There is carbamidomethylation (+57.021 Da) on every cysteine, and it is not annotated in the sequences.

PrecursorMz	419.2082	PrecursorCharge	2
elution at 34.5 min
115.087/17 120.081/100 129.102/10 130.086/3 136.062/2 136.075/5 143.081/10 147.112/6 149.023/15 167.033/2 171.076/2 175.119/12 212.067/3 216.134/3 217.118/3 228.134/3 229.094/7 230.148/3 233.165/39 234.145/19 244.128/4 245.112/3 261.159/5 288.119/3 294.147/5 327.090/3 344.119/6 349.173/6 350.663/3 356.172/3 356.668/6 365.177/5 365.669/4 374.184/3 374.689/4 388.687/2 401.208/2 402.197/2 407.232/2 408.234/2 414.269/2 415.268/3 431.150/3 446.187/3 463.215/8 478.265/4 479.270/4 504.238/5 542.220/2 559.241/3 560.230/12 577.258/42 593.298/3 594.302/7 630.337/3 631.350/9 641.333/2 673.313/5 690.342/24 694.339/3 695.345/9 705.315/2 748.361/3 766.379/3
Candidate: FLNNDSK
P(correct): 99%
Molecular formula: C36H56N10O13
Calculated monoisotopic mass: 836.4028 Da
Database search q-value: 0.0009
Protein: Cytochrome B translational activator CBS2 (CBS2, P14905)
Protein's organism: Saccharomyces cerevisiae
Measured neutral mass: 836.402 Da
Fragment annotation:
115.087/17 [none] 120.081/100 [imm F] 129.102/10 [y1-18] 130.086/3 [y1-17] 136.062/2 [none] 136.075/5 [none] 143.081/10 [none] 147.112/6 [y1] 149.023/15 [none] 167.033/2 [none] 171.076/2 [none] 175.119/12 [none] 212.067/3 [none] 216.134/3 [y2-18] 217.118/3 [y2-17] 228.134/3 [internal-LN] 229.094/7 [internal-NN] 230.148/3 [none] 233.165/39 [a2] 234.145/19 [y2] 244.128/4 [none] 245.112/3 [none] 261.159/5 [b2] 288.119/3 [none] 294.147/5 [none] 327.090/3 [none] 344.119/6 [internal-NND] 349.173/6 [y3] 350.663/3 [none] 356.172/3 [none] 356.668/6 [none] 365.177/5 [none] 365.669/4 [none] 374.184/3 [none] 374.689/4 [none] 388.687/2 [none] 401.208/2 [none] 402.197/2 [none] 407.232/2 [none] 408.234/2 [none] 414.269/2 [none] 415.268/3 [none] 431.150/3 [internal-NNDS] 446.187/3 [y4-17] 463.215/8 [y4] 478.265/4 [none] 479.270/4 [none] 504.238/5 [none] 542.220/2 [none] 559.241/3 [none] 560.230/12 [y5-17] 577.258/42 [y5] 593.298/3 [none] 594.302/7 [none] 630.337/3 [none] 631.350/9 [none] 641.333/2 [none] 673.313/5 [y6-17] 690.342/24 [y6] 694.339/3 [none] 695.345/9 [none] 705.315/2 [none] 748.361/3 [none] 766.379/3 [none]
Likely also present: AATDALM(ox)K, 2+, precursor 418.71. Ions: b2 at 143.081 | b3 at 244.128 | y2 at 294.147 | y3 at 407.232 | y5 at 593.298 | y6 at 694.339

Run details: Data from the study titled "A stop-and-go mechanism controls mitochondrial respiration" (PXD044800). This sample is of Saccharomyces cerevisiae origin. Recorded for this sample: material: mitochondria. The proteins underwent trypsin digestion. The data come from Orbitrap Exploris 480.